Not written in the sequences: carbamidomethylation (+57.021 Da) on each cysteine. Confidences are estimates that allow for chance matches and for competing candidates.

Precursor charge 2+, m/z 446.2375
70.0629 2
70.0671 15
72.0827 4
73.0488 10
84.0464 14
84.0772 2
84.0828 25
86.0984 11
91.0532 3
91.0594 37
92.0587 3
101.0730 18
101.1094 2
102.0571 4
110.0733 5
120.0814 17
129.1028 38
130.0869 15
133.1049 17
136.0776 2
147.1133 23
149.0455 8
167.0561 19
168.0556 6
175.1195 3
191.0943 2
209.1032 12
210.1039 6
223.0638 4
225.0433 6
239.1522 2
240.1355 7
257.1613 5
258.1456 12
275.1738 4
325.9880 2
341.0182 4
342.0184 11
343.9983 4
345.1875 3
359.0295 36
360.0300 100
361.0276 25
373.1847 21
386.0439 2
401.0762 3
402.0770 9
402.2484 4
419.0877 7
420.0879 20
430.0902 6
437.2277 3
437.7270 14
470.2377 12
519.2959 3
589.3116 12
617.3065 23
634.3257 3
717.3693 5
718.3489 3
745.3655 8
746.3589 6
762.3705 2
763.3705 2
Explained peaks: y1 147.1133 | y2 275.1738 | y4 519.2959 | b3 373.1847 | b4 470.2377 | b5 617.3065 | b6 745.3655 | y1-18 129.1028 | y1-17 130.0869 | y2-18 257.1613 | y2-17 258.1456 | y6-17 718.3489 | a3 345.1875 | a5 589.3116 | a6 717.3693 | parent-17(2+) 437.7270 | imm(P) 70.0671 | imm(F) 120.0814
Sequence: RSEPFQK (high)
Mods: none
Elemental formula: C39H62N12O12
Calculated monoisotopic mass: 890.4610 Da
Bond coverage: 4 of 6
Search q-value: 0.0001

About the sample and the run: Biological source: Mus musculus. The sample: strain: B16F10; material: cells; genotype: stable expression of TurboID-MFN2; extract: streptavidin pull-down of biotinylated proteins. The protein sample was treated with trypsin for digestion. Spectra were recorded on Q Exactive using HCD fragmentation.